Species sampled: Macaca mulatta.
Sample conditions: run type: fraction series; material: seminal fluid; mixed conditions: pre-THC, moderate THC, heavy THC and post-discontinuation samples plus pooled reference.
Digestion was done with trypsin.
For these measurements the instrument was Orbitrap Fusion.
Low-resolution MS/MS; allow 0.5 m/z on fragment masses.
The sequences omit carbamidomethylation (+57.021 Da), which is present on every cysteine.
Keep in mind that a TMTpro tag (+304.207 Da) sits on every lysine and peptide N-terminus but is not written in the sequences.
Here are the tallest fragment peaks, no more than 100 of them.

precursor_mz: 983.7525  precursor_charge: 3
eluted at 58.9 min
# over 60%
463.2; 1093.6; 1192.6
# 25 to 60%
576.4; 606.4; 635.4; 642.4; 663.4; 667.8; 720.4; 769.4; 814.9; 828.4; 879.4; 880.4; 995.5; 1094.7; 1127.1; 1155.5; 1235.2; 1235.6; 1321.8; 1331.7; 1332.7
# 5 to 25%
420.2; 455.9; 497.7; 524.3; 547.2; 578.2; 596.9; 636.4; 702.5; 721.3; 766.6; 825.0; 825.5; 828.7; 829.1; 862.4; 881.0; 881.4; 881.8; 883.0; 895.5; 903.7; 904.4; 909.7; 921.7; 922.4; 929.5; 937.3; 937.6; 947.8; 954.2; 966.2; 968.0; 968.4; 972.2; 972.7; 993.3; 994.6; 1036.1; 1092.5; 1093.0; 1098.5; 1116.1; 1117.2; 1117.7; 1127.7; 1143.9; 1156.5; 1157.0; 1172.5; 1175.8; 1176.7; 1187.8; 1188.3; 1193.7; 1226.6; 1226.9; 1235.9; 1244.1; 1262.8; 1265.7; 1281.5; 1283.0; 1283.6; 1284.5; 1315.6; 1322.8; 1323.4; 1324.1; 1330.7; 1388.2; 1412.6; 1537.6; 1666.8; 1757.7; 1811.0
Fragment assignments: y3 +CQR = 463.2; y4 +L = 576.4; y5 +S = 663.4; y6 +G = 720.4; y7 +C = 880.4; y8 +D = 995.5; y9 +C = 1155.5; y10 +Q = 1283.6; y10 2+ = 642.4; y11 +E = 1412.6; y13 2+ +DT = 814.9; y14 +E = 1757.7; y14 2+ = 879.4; y19 2+ = 1092.5; y20 2+ +C = 1172.5; y22 2+ +SV = 1265.7; b1 +D = 420.2; b3 +SV = 606.4; b4 +C = 766.6; b6 +GN = 937.6; b7 +G = 994.6; b8 +V = 1093.6; b9 +V = 1192.6; b10 +E = 1321.8; b12 2+ +DT = 769.4; b13 +E = 1666.8; b19 2+ = 1187.8; b20 2+ +L = 1244.1; b21 2+ +C = 1324.1; b22 2+ +Q = 1388.2; b13-H2O 2+ = 825.0; b20-H2O 2+ = 1235.2; y6 iso1 = 721.3; b8 iso1 = 1094.7; y9 iso1 = 1156.5; b9 iso1 = 1193.7; y10 iso1 = 1284.5; b10 iso1 = 1322.8
Proposed sequence: DSVCGNGVVEDTEQCDCGSLCQR - near certain, 99%
Chemical formula: C107[13C]7H186N34[15N]2O47S4
Precursor mass error: +0.9 ppm
Intensity explained: 50%
Bond coverage: 19 of 22
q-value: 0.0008
Protein: Uncharacterized protein (LOC709999, A0A1D5R6E7)
Position in protein: 444-466
Precursor neutral mass: 2948.236 Da
Stretches of unproven order: S2-V3, G5-N6, D11-T12